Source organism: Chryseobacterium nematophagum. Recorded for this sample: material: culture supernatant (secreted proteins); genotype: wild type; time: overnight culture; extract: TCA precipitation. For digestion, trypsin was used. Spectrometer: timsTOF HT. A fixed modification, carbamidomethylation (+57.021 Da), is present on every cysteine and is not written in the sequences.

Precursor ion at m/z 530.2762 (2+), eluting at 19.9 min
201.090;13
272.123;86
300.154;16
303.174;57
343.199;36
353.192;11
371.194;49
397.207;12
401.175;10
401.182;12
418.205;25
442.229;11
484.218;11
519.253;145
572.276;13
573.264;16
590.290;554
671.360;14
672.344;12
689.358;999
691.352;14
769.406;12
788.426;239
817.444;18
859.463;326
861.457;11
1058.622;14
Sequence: AQ(deam)AVVATDGAR (confidence 0.98)
Elemental formula: C43H74N14O17
Precursor mass error: +2.1 ppm
Bonds covered: 6 of 10
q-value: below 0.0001
From protein: Zinc metalloprotease (D1632_04510, A0A3M7LD45)
Protein positions: 315-325
Taxon: Chryseobacterium nematophagum
Neutral mass: 1058.538 Da
Fragment ions: y7 = 689.358 | y6 = 590.290 | y9 = 859.463 | y8 = 788.426 | y5 = 519.253 | b3 = 272.123 | b4 = 371.194 | a4 = 343.199 | y4 = 418.205 | y6-NH3 = 573.264 | int Q(deam)AV = 300.154 | b2 = 201.090 | y6-H2O = 572.276 | y4-NH3 = 401.175